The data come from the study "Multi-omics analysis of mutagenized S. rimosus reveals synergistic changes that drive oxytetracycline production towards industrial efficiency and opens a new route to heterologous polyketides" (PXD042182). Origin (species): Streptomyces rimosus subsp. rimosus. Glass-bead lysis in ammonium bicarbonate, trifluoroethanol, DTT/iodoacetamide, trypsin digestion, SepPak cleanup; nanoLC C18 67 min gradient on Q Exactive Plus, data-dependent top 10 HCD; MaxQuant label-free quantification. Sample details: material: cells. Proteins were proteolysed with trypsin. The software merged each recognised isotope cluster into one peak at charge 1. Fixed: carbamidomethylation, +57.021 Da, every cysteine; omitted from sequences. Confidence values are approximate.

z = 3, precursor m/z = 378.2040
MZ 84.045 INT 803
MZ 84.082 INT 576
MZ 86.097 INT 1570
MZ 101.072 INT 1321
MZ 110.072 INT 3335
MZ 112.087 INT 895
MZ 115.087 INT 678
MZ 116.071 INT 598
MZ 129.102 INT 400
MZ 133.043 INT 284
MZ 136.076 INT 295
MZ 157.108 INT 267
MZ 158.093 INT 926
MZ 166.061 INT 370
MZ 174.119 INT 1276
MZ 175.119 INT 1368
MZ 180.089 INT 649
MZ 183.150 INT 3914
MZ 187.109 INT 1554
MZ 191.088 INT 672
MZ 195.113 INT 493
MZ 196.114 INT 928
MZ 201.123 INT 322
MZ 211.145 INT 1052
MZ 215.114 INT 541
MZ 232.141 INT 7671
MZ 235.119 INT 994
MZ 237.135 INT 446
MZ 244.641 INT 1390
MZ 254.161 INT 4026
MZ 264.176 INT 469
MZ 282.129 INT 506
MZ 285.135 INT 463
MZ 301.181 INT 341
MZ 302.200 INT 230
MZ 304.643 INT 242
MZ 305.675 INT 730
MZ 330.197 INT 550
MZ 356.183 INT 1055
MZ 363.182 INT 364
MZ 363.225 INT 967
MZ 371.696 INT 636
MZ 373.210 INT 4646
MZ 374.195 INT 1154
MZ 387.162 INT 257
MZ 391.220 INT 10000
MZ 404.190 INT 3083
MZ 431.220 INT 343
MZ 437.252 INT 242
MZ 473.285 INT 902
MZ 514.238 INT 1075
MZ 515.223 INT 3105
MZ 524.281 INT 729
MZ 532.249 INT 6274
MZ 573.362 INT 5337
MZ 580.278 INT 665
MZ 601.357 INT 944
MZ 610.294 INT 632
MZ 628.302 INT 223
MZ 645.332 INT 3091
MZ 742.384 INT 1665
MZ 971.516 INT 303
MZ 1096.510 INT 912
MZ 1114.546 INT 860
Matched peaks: {"84.045": "imm(Q-NH3)", "86.097": "imm(L/I)", "101.072": "imm(Q)", "110.072": "imm(H)", "112.087": "imm(R-NH3)", "157.108": "y1-H2O", "158.093": "y1-NH3", "175.119": "y1", "183.150": "int. PL-CO", "187.109": "b3-H2O++", "196.114": "b3++", "211.145": "int. PL", "215.114": "y2-NH3", "232.141": "y2", "235.119": "int. PH", "237.135": "b2-NH3", "244.641": "b4++", "254.161": "b2", "301.181": "b5++", "363.182": "y7-NH3++", "363.225": "a3", "371.696": "y7++", "373.210": "b3-H2O", "374.195": "b3-NH3", "387.162": "y4-NH3", "391.220": "b3", "404.190": "y4", "431.220": "y8-H2O++", "514.238": "y5-H2O", "515.223": "y5-NH3", "532.249": "y5", "573.362": "a5", "601.357": "b5", "628.302": "y6-NH3", "645.332": "y6", "742.384": "y7"}
Candidates:
  RPHPLQGDGR - 99%
PTMs: none; Intensity explained: 83%; Bond coverage: 7 of 9; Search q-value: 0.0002; Organism: Streptomyces rimosus; Measured neutral mass: 1131.590 Da; Order not shown by the fragments: R1-P2, G7-D8